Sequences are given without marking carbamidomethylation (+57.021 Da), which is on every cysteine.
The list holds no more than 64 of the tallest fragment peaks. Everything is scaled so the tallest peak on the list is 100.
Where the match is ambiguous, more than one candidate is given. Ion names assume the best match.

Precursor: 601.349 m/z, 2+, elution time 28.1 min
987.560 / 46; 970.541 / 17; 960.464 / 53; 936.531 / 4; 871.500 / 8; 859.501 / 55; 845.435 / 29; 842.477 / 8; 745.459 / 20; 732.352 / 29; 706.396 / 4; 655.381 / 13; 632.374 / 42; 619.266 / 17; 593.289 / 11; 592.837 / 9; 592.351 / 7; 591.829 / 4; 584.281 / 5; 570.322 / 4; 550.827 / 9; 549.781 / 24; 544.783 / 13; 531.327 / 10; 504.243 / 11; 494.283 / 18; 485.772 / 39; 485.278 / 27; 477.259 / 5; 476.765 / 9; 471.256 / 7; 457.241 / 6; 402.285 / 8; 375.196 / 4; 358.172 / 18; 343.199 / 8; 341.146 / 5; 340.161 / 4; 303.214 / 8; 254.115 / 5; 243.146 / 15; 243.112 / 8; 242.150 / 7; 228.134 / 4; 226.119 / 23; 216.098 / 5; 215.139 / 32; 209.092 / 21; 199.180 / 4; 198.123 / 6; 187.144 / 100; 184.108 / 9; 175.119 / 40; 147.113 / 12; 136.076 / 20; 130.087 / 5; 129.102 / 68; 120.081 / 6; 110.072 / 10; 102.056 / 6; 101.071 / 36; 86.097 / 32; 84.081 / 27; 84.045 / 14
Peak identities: a2 187.144 | y7 859.501 | y8 987.560 | y5 632.374 | y1 175.119 | y8-17^2 485.772 | imm Q 101.071 | b2 215.139 | imm L/I 86.097 | imm K-17 84.081 | y8-18^2 485.278 | y6 745.459 | y8^2 494.283 | y8-17 970.541 | imm E-18 84.045 | y4 531.327 | precursor-17^2 592.837 | y9^2 550.827 | y3 402.285 | b3 343.199 | y7-17 842.477 | y2 303.214 | LQ internal 242.150 | precursor-18^2 592.351 | b4 457.241 | imm E 102.056 | b5 570.322 | NL internal 228.134
Candidate peptides:
* TLQNLTEVKR (confident, 99%)
Molecular formula: C51H92N16O17
Matched intensity: 56%
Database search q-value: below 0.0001
Neutral mass: 1200.683 Da
Order not shown by the fragments: none
Further peaks fit a co-eluting peptide: NKDILDEAER, 2+, precursor 601.80. Ions: b2 243.146 | b3 358.172 | b4 471.256 | y4 504.243 | y5 619.266 | y6 732.352 | y7 845.435 | y8 960.464

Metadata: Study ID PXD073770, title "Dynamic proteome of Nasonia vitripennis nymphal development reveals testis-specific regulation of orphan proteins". Sampled organism(s): Nasonia vitripennis. The digesting enzyme was trypsin. Source instrument: Q Exactive HF.